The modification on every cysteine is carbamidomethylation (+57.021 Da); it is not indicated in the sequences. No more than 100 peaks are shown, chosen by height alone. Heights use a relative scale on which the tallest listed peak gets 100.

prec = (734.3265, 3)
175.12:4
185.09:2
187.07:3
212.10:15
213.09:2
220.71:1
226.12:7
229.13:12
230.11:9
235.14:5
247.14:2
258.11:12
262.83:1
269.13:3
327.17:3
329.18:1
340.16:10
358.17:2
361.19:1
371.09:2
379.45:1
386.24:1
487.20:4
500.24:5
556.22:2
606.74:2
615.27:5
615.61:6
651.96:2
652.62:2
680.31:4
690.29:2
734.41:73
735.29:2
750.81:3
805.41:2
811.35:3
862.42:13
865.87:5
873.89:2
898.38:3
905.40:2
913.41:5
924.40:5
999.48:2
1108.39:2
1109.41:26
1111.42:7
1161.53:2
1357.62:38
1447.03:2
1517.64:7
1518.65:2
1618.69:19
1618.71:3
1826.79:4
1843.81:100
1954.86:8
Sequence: AGTQPQTCPTCHGSGQVQMR
How sure: almost certain
Competing matches: none found
Modified residues: only the fixed ones
Monoisotopic mass: 2199.9572 Da
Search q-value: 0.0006
Observed mass: 2199.958 Da
Order not fixed by the main ion series: A1-T3, P9-C11, S14-M19
Fragment assignments: {"1843.81": "y16", "1357.62": "y12", "1618.69": "y14", "212.10": "b3-H2O", "862.42": "y8", "340.16": "b4-H2O", "230.11": "b3", "1954.86": "y17-NH3", "1517.64": "y13", "226.12": "int(QP)", "500.24": "y9++", "913.41": "y16-H2O++", "924.40": "b9-NH3", "175.12": "y1", "1826.79": "y16-NH3", "487.20": "int(PQTC)", "750.81": "y13-NH3++", "327.17": "int(TQP)", "999.48": "y9", "1518.65": "y13 iso1", "805.41": "y7", "873.89": "y15++", "358.17": "b4"}

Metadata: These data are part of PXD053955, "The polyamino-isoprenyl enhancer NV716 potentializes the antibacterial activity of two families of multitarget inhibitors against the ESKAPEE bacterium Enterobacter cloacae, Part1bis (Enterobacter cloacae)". The sample originates from Enterobacter cloacae. Recorded for this sample: strain: ATCC 23355; material: cell lysate; extract: streptavidin enrichment of click-labelled proteins. Enzyme: trypsin. For these measurements the instrument was Q Exactive Plus. Fragment m/z values are singly charged equivalents where a charge could be assigned, and as recorded otherwise.